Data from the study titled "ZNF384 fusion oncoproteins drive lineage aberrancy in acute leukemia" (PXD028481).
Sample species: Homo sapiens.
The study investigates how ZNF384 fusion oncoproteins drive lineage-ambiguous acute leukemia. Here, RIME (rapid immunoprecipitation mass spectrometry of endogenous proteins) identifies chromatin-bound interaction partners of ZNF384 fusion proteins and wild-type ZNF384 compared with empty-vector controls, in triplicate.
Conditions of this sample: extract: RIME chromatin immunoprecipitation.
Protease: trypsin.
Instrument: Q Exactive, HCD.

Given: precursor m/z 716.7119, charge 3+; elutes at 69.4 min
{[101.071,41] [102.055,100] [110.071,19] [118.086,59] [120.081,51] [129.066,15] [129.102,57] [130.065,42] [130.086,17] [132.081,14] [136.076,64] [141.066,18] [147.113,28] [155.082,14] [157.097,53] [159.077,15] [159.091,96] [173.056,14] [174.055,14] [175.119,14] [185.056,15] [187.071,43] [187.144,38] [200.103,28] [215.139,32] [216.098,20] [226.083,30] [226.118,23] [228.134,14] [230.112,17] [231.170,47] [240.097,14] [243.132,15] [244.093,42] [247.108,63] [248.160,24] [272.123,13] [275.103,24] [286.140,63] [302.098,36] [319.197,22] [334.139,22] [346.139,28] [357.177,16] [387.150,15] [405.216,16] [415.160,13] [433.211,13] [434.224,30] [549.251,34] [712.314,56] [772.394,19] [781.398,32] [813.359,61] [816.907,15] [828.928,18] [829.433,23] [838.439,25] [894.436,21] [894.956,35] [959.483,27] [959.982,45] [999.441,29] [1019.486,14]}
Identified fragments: 118.086 -> y1, 231.170 -> y2, 157.097 -> b2, 286.140 -> b3, 433.211 -> b4, 1019.486 -> b10, 781.398 -> b15(2+), 894.956 -> b17(2+), 959.483 -> b18(2+), 772.394 -> b15-H2O(2+), 828.928 -> b16-H2O(2+), 829.433 -> b16-NH3(2+), 129.102 -> a2, 405.216 -> a4, 216.098 -> int(SGA), 334.139 -> int(GEF), 357.177 -> int(INE), 102.055 -> imm(E), 120.081 -> imm(F), 959.982 -> b18(2+) iso1
Match: VGEFSGANKEKLEATINELV [0.90]
Modified residues: none
Chemical formula: C94H154N24O33
Error: +1.3 ppm
Backbone bonds with an ion: 8 of 19
From protein: Thioredoxin (TXN, P10599)
Protein positions: 86-105
Organism: Homo sapiens
Observed mass: 2147.114 Da
Order not fixed by the main ion series: V1-G2, S5-E10, K11-T15, I16-N17